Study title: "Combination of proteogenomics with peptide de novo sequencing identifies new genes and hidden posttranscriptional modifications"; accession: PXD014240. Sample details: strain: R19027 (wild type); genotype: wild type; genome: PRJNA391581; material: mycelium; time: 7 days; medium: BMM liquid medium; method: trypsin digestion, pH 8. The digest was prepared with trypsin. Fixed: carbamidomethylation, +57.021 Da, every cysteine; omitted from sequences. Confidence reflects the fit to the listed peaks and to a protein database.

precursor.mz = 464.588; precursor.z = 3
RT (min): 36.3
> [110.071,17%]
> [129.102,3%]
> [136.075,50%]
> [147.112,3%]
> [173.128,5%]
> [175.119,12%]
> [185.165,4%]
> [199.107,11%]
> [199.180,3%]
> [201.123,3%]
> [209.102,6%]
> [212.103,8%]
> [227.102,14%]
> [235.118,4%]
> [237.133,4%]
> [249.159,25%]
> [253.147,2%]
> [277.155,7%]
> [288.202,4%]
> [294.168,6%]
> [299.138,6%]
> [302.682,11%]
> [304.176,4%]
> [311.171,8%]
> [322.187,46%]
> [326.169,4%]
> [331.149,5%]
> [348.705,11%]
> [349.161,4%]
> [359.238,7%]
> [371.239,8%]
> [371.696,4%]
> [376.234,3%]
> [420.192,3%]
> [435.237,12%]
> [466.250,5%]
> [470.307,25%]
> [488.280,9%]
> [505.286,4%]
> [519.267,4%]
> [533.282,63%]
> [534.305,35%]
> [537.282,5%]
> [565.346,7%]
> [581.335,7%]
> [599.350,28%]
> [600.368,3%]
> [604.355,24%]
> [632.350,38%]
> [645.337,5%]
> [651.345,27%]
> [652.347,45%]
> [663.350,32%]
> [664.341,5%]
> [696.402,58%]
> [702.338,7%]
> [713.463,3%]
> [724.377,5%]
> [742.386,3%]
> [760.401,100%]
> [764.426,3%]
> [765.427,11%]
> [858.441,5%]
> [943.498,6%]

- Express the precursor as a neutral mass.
  The value is 1390.742 Da, the product of (m/z − 1.00728) and 3.

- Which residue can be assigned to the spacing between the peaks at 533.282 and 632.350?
  Peak-to-peak difference 99.068; matches valine (V), residue mass 99.068.

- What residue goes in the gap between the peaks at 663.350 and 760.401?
  gap=97.051; residue=proline (P); residue mass=97.053

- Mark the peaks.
  760.401  y6
533.282  b5
696.402  y6-CH4SO
322.187  b3
632.350  b6
534.305  y4
663.350  y5
599.350  y5-CH4SO
470.307  y4-CH4SO
604.355  a6
110.071  imm H
227.102  int(PE)
175.119  y1
435.237  y3
199.107  int(PE-CO)
212.103  int(PN)
311.171  int(PNV)
371.239  y3-CH4SO
209.102  int(AH)
645.337  y5-H2O
858.441  b8
288.202  y2
349.161  int(HPN)
505.286  a5
371.696  y6-H2O++
304.176  b3-H2O
235.118  int(HP)
326.169  int(VPE)
742.386  y6-H2O

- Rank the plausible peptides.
  IAHPNVPEVM[Oxidation]IR [99%]
Probably mixed in: YLYEIAR, charge 2, m/z 464.25; its peaks: b2 277.155, y3 359.238, y4 488.280, y5 651.345, y6 764.426